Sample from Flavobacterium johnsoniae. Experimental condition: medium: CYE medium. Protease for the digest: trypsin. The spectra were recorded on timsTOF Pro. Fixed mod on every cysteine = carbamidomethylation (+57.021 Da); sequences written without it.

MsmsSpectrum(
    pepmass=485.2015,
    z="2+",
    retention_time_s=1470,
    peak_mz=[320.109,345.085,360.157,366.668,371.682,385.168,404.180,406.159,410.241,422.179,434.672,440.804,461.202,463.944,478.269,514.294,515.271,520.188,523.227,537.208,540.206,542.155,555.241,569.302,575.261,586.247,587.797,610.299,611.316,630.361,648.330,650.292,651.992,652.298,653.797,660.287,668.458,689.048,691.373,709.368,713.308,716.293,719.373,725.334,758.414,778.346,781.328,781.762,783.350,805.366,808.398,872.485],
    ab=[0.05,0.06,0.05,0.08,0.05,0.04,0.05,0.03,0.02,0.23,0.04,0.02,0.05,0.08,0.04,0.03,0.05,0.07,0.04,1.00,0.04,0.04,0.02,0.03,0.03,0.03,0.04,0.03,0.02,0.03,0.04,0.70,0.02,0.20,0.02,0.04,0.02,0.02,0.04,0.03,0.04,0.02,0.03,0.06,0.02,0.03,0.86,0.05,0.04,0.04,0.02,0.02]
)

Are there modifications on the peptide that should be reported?
No.

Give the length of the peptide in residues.
The peptide is 8 residues long.

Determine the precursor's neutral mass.
That works out to 968.388 Da: (m/z − 1.00728) × 2.

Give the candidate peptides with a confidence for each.
GMMLDCSR (very strong, 99%)

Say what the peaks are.
537.21: y4, 781.33: y6, 650.29: y5, 422.18: y3, 520.19: internal-MLDC, 360.16: internal-MLD, 320.11: b3